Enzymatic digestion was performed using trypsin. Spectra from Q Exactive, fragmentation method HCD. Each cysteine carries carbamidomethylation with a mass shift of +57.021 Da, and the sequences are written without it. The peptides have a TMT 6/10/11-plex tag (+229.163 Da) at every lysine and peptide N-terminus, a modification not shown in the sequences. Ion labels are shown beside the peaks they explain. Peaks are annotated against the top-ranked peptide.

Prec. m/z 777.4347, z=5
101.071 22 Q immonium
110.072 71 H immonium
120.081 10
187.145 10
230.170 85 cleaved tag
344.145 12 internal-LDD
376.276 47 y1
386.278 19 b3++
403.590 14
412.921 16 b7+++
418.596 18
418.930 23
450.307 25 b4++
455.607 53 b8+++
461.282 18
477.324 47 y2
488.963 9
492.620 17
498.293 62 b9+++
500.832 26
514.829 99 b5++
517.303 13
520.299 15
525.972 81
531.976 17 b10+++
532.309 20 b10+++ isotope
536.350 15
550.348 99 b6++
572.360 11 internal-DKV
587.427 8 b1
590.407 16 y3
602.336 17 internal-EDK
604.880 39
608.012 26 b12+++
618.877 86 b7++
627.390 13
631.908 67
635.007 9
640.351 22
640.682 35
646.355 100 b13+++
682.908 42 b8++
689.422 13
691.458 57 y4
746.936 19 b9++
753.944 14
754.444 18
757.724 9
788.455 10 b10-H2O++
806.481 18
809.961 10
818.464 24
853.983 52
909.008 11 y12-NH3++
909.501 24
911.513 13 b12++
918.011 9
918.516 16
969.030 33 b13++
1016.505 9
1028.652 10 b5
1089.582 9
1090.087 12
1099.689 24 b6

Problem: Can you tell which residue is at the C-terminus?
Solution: Lysine, K.

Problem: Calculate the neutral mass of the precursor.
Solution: 3882.137 Da, which is the difference m/z − 1.00728 multiplied by 5.

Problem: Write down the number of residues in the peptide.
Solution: 26 residues.

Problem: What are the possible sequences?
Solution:
1) KALQEAHQQTLDDLQAEEDKVNTLTK (90%)

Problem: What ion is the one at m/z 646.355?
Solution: The peak at m/z 646.355 comes from b13+++, that is, the first 13 residues (KALQEAHQQTLDD), charge 3+.